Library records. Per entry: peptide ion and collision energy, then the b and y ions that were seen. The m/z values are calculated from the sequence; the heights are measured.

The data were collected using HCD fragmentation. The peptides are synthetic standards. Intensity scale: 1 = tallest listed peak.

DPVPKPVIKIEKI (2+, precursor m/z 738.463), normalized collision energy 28
213.087;0.080 b2
260.197;0.070 y2
312.155;0.110 b3
389.239;0.050 y3
470.315;0.030 y8^2
502.324;0.020 y4
534.363;0.010 y9^2
544.347;0.010 b10^2
582.889;0.480 y10^2
608.869;0.030 b11^2
630.419;0.020 y5
632.424;0.090 y11^2
672.916;0.180 b12^2
680.950;1.000 y12^2
743.503;0.010 y6
846.508;0.010 b8
939.624;0.200 y8
974.603;0.010 b9
1067.719;0.020 y9
1087.687;0.030 b10
1164.771;0.290 y10
1216.730;0.050 b11

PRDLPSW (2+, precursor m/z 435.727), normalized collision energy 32
205.097;0.590 y1
241.640;0.080 b4^2
254.161;0.080 b2
290.166;0.140 b5^2
292.129;0.110 y2
369.188;0.610 b3
389.182;0.070 y3
482.272;1.000 b4
579.325;0.040 b5
666.357;0.700 b6
773.394;0.040 y6

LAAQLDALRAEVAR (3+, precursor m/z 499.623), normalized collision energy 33
175.119;0.150 y1
185.128;0.220 b2
246.156;0.010 y2
256.166;0.030 b3
345.224;0.040 y3
407.748;0.020 y7^2
443.267;0.270 y8^2
474.267;0.020 y4
500.780;0.160 y9^2
512.301;0.040 b10^2
545.304;0.030 y5
557.322;0.320 y10^2
612.335;0.040 b6
621.352;0.270 y11^2
656.870;1.000 y12^2
692.389;0.590 y13^2
1023.595;0.030 b10

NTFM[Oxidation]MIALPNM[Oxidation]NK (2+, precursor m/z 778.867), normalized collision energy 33
147.113;0.030 y1
216.098;0.150 b2
261.156;0.050 y2
363.166;0.140 b3
408.191;0.080 y3
510.202;0.170 b4
522.234;0.060 y4
619.287;1.000 y5
641.242;0.050 b5
732.371;0.230 y6
754.326;0.020 b6
803.408;0.360 y7
825.363;0.020 b7
916.492;0.150 y8
1047.533;0.130 y9
1194.568;0.030 y10
1341.636;0.010 y11

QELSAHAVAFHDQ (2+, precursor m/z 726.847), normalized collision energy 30
147.076;1.000 y1
258.108;0.811 b2
262.103;0.257 y2
371.193;0.257 b3
399.162;0.838 y3
462.720;0.243 y8^2
498.238;0.068 y9^2
529.262;0.054 b5
541.754;0.162 y10^2
546.231;0.324 y4
596.299;0.081 b11^2
598.296;0.338 y11^2
617.268;0.487 y5
653.812;0.378 b12^2
662.818;0.189 y12^2
666.321;0.149 b6
716.336;0.365 y6
737.358;0.176 b7
787.373;0.473 y7
836.426;0.176 b8
907.463;0.189 b9
924.432;0.446 y8
995.469;0.189 y9
1054.532;0.243 b10
1082.501;0.365 y10
1191.591;0.054 b11
1195.585;0.176 y11

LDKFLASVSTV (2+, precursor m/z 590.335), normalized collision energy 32
118.086;0.300 y1
219.134;1.000 y2
229.118;0.110 b2
306.166;0.250 y3
357.213;0.130 b3
476.279;0.070 y9^2
492.266;0.040 y5
504.282;0.260 b4
617.366;0.320 b5
688.403;0.380 b6
775.435;0.520 b7
874.503;0.350 b8
951.551;0.080 y9
961.535;0.120 b9

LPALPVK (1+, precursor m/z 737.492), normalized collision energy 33
147.113;0.170 y1
211.144;0.110 b2
246.181;0.070 y2
282.181;0.670 b3
343.234;1.000 y3
395.265;0.160 b4
456.318;0.140 y4
492.318;0.040 b5
527.355;0.030 y5
591.386;0.050 b6
624.408;0.120 y6

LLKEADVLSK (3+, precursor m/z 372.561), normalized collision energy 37
147.113;0.420 y1
227.175;0.040 b2
234.145;1.000 y2
347.229;0.410 y3
355.270;0.020 b3
445.253;0.020 y8^2
446.297;0.120 y4
484.313;0.060 b4
555.350;0.020 b5
561.324;0.040 y5
632.361;0.070 y6
670.377;0.040 b6
761.404;0.110 y7
889.499;0.010 y8

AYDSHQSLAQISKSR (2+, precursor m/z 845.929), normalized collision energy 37
175.119;0.160 y1
235.108;0.100 b2
262.151;0.140 y2
350.135;0.080 b3
390.246;0.070 y3
437.167;0.020 b4
477.278;0.290 y4
574.226;0.210 b5
590.362;0.190 y5
627.849;0.130 y11^2
671.365;0.090 y12^2
702.284;0.210 b6
718.421;0.220 y6
728.879;0.030 y13^2
789.316;0.080 b7
789.458;0.500 y7
902.400;0.030 b8
902.542;0.290 y8
989.574;1.000 y9
1117.632;0.800 y10
1254.691;0.120 y11
1341.723;0.040 y12